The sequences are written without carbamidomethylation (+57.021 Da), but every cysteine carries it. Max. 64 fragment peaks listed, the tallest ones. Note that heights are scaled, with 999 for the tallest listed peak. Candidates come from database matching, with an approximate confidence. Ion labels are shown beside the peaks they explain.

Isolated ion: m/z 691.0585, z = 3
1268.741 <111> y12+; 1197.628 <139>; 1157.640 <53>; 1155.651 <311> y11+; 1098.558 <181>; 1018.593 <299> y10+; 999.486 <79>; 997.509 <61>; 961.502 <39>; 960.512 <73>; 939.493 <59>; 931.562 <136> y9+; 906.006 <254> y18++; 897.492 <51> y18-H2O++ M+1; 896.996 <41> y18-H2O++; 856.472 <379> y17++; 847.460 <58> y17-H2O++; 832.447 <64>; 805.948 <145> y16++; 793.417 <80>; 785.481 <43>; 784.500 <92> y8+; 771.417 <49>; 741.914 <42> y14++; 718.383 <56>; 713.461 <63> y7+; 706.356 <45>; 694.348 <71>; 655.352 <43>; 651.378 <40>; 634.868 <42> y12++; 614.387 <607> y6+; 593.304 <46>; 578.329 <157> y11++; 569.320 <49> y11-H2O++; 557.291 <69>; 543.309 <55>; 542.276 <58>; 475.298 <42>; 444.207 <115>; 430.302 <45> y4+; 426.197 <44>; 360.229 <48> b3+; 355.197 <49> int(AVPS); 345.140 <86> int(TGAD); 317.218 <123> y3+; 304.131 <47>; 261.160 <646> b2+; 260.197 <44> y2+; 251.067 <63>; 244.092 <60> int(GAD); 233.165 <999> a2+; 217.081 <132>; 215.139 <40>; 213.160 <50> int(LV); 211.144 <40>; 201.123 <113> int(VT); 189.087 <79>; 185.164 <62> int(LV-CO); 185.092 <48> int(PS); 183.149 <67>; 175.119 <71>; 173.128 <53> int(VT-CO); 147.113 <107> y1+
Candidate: FLVTGADVLHSFAVPSLGLK
Reliability: high
Could also be: nothing close
Chemical formula: C98H155N23O26
Monoisotopic mass: 2070.1514 Da
Mass error: +1.1 ppm
Intensity explained: 71%
Cleavages seen: 15 of 19
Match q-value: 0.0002
From protein: Cytochrome c oxidase subunit 2 (COX2, B5L5K8)
Residues: 198-217
Precursor neutral mass: 2070.154 Da
Stretches of unproven order: F1-L2, G5-A6, D7-V8, P15-S16

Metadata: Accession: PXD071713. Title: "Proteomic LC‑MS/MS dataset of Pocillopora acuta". The sample was prepared from Pocillopora acuta. Sample details: material: whole larvae (pool of 10); time: stage 4 settler. The proteins underwent trypsin digestion. MS/MS on Q Exactive HF, fragmentation by HCD.